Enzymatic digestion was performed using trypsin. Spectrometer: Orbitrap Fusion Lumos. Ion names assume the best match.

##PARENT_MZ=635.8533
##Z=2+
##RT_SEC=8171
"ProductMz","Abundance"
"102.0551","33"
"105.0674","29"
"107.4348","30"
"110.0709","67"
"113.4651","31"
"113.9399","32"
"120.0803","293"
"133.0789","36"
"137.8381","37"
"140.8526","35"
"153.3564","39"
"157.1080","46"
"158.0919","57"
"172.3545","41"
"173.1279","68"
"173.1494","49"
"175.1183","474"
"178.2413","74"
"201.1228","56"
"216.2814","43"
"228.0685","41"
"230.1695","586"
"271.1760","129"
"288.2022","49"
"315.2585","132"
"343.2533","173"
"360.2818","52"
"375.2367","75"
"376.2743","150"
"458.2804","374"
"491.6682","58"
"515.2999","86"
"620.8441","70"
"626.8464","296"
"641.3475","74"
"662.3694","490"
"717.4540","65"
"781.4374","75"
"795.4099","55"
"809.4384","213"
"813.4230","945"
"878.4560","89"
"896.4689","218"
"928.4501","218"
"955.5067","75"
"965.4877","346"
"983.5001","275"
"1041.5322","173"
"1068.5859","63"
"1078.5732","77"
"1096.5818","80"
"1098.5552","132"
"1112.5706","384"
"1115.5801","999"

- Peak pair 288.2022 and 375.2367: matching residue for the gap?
  The match is serine (S): gap 87.0345, residue mass 87.0320.

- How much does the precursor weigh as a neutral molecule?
  1269.692 Da. Working: subtract the proton mass 1.00728 from the m/z, then multiply by 2.

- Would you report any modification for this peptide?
  Reportable modification: yes; a TMT 6/10/11-plex tag on the N-terminus.

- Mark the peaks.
  immonium F at 120.0803, y1-H2O at 157.1080, y1-NH3 at 158.0919, internal SI-CO at 173.1279, y1 at 175.1183, internal SI at 201.1228, tag ion at 230.1695, y2-NH3 at 271.1760, y2 at 288.2022, a1 at 315.2585, b1 at 343.2533, y3 at 375.2367, b2 at 458.2804, b3 at 515.2999, prec-H2O++ at 626.8464, b4 at 662.3694, a5 at 781.4374, y7-H2O at 795.4099, b5 at 809.4384, y7 at 813.4230, b6-H2O at 878.4560, b6 at 896.4689, y8 at 928.4501, a7 at 955.5067, b7-H2O at 965.4877, b7 at 983.5001, a8 at 1068.5859, b8-H2O at 1078.5732, b8 at 1096.5818

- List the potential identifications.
  (tmt)-LDGFFSSIR (99%)